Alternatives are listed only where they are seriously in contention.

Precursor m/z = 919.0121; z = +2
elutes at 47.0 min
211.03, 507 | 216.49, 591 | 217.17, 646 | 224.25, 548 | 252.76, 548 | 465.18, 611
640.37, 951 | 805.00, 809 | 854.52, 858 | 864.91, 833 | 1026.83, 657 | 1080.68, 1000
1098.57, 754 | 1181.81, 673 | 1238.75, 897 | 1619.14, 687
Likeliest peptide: NQEQVSALLTLPAPISR (confidence 90%)
PTMs: none; Formula: C80H137N23O26; Mass error: -0.5 ppm; Share of listed intensity explained: 32%; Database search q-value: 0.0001; Observed mass: 1836.010 Da; Order taken from the database: N1-V5, S6-A7, T10-L11, P12-R17
Annotation: 640.37 y6, 854.52 y8, 1080.68 y10, 1238.75 y12

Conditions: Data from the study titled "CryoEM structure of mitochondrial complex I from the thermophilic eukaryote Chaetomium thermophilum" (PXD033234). Sample source (organism): Thermochaetoides thermophila. Purified complex I reduced with TCEP, alkylated with IAA, digested on S-Trap, C18 desalted; nanoLC on 50 cm C18 column, 45 min gradient, Orbitrap Fusion Lumos data-dependent HCD. The peptides come from proteins digested with trypsin. Tandem mass spectra were obtained on Orbitrap Fusion Lumos by means of HCD fragmentation.